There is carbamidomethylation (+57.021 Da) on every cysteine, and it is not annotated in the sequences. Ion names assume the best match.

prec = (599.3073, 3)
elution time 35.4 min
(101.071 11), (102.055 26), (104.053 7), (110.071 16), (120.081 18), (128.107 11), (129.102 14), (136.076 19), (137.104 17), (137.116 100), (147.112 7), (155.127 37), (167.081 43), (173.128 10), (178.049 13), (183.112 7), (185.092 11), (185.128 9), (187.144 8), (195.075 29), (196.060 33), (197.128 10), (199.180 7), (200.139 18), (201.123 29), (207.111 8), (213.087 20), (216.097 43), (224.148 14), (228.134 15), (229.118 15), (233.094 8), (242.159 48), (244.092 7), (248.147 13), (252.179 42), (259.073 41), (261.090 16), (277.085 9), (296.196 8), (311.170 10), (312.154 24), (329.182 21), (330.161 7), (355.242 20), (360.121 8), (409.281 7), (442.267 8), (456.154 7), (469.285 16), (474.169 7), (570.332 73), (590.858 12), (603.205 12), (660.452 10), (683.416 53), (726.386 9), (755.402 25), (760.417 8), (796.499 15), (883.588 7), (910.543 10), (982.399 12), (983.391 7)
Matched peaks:
y1 +K(+8): 155.13
y2 +S: 242.16
y3 +L: 355.24
y4 +N: 469.29
y5 +T: 570.33
y6 +I: 683.42
y7 +I: 796.50
y8 +N: 910.54
y13^2: 760.42
b2 +EM(ox): 277.09
y1-18: 137.12
y2-18: 224.15
b2-64: 213.09
b2-18: 259.07
b3-18: 360.12
b4-18: 474.17
b5-18: 603.21
b8-18: 982.40
b8-17: 983.39
a1: 102.06
int(ITN-18): 311.17
int(ITN): 329.18
int(NIIT): 442.27
imm M: 104.05
Possible sequences:
- EM(ox)TNEEK(+8)NIITNLSK(+8)	0.99
Modified residues: oxidation on M2, a heavy SILAC label on K7 and a heavy SILAC label on K15 | Molecular formula: C61[13C]12H126N16[15N]4O29S | Theoretical neutral mass: 1794.9004 Da | Intensity explained: 48% | Bonds covered: 9 of 14 | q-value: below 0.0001 | From protein: DNA topoisomerase 1 (TOP1, P11387) | Location: 285-299 | Protein's organism: Homo sapiens | Observed mass: 1794.900 Da

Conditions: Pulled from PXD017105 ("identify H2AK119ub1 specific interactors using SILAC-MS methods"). Biological source: Homo sapiens. Sample details: strain: HEK293T; material: nuclear extract pull-down; extract: mononucleosome pull-down, in-gel digest; bait: H2AK119ub1 mononucleosome and unmodified H2A mononucleosome mixed. Proteins were cut into peptides with trypsin. Spectra were acquired by HCD fragmentation; the instrument was Q Exactive.